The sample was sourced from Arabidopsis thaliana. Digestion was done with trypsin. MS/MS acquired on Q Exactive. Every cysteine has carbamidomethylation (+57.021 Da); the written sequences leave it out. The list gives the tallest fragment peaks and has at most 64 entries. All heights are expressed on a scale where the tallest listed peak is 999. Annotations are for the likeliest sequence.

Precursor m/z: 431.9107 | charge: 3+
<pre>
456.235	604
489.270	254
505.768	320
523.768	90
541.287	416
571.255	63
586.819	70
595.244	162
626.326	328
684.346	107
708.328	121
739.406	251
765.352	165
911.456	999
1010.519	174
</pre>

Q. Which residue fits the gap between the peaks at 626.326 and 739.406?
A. The distance between the peaks is 113.080, which fits the residue mass of leucine or isoleucine (L/I), 113.084.

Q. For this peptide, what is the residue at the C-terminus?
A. Lysine (K)

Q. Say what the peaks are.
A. 489.270 y(5) | 626.326 y(6) | 739.406 y(7) | 911.456 y(9) | 456.235 y(9)++ | 1010.519 y(10) | 505.768 y(10)++ | 541.287 y(11)++

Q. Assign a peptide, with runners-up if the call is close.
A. IVAVGDLHGDLGK
Confidence: 0.99
Alternative assignments: none close

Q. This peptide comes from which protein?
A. Shewanella-like protein phosphatase 1 (SLP1, Q8L774), residues 59 to 71.

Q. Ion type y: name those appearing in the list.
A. y5, y6, y7, y9, y10 and y11.

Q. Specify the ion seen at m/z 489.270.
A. At m/z 489.270 the ion is y(5), which denotes the last 5 residues (GDLGK), charge 1+.

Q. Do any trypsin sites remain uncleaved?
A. Zero missed sites.